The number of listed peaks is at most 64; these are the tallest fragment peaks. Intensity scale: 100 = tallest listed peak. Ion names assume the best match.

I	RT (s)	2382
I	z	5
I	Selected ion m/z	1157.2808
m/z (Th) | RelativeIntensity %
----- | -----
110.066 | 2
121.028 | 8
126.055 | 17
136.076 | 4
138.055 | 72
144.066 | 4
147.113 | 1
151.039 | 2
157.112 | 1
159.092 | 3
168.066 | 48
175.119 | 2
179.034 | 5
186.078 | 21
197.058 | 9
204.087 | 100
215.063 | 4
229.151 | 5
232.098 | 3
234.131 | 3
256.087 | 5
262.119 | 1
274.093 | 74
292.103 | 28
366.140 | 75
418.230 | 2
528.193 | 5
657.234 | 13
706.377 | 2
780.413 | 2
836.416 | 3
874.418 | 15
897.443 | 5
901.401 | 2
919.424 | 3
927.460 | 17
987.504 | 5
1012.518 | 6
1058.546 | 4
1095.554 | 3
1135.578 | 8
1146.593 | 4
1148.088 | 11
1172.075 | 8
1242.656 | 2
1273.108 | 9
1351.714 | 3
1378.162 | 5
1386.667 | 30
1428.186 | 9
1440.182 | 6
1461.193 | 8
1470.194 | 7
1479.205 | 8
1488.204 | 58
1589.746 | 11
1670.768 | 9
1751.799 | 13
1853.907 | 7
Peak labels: 175.119 y1, 874.418 y8, 987.504 y9, 1058.546 y10, 1242.656 y12, 1853.907 y18, 927.460 y18^2+, 1012.518 y20^2+, 1172.075 y23^2+, 1273.108 y25^2+, 919.424 b9, 901.401 b9-H2O, 138.055 ox HexNAc fragment, 144.066 ox HexNAc fragment, 168.066 ox HexNAc-2H2O, 186.078 ox HexNAc-H2O, 204.087 ox HexNAc, 366.140 ox HexHexNAc, 528.193 ox Hex2HexNAc, 1386.667 Y0^2+, 1488.204 Y1^2+, 1589.746 Y2^2+, 1670.768 Y3^2+, 1751.799 Y4^2+, 136.076 immonium Y
Match: NISDGFDGIPDNVDAALALPAHSYSGR, glycosylated (about 3010 Da of glycan, composition uncertain)
ID confidence: highly likely
Close rivals: n/a
Measured neutral mass: 5781.368 Da

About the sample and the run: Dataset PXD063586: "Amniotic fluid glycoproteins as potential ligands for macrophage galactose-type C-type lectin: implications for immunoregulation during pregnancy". Sample organism: Homo sapiens. Recorded for this sample: material: amniotic fluid. Proteolytic enzyme: trypsin. The instrument in this experiment was Orbitrap Exploris 480.